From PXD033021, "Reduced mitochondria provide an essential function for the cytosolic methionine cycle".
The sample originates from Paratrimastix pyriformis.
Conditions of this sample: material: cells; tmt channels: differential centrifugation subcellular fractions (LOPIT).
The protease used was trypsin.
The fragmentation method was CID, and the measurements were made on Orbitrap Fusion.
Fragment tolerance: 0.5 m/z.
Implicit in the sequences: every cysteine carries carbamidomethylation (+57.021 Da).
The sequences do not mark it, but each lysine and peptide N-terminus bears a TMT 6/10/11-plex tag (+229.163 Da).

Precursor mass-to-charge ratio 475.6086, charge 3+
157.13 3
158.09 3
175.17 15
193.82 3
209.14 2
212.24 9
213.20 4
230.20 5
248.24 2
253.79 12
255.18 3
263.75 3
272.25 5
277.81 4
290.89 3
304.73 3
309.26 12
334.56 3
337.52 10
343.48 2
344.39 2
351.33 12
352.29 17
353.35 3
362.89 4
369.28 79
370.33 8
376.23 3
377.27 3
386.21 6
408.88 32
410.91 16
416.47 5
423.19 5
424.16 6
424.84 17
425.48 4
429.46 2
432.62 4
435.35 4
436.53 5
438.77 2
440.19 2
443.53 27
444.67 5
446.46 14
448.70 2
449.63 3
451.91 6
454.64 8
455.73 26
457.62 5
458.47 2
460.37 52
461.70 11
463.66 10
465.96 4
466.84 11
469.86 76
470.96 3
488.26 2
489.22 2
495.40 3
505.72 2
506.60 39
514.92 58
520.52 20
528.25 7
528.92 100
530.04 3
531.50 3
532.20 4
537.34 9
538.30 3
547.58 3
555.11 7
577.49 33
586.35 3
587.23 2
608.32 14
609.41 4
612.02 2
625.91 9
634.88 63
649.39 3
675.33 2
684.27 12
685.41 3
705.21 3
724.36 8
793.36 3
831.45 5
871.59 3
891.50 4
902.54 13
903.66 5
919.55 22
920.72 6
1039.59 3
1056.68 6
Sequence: RPAFFAHPPR, 0.99
Modified residues: only the fixed ones
Molecular formula: C65[13C]4H102N19[15N]O13
Error: -0.0 ppm
Bond coverage: 8 of 9
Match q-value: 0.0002
Organism: Paratrimastix pyriformis
Stretches of unproven order: P2-A3
Annotated peaks: y1-H2O at 157.13, y1 at 175.17, y4^2 at 253.79, y2-NH3 at 255.18, y2 at 272.25, b4^2 or y3-H2O at 351.33, y3-NH3 at 352.29, y3-NH3 13C at 353.35, y6^2 at 362.89, y3 at 369.28, y3 13C at 370.33, b5^2 at 424.84, b6^2 at 460.37, precursor-H2O^3 at 469.86, y9^2 at 520.52, b7^2 at 528.92, b3-NH3 at 537.34, b3-NH3 13C at 538.30, b8^2 or y5 at 577.49, b9^2 at 625.91, y6 at 724.36, y7 at 871.59, b6-NH3 at 902.54, b6-NH3 13C at 903.66, b6 at 919.55, b6 13C at 920.72, y9 at 1039.59, b7 at 1056.68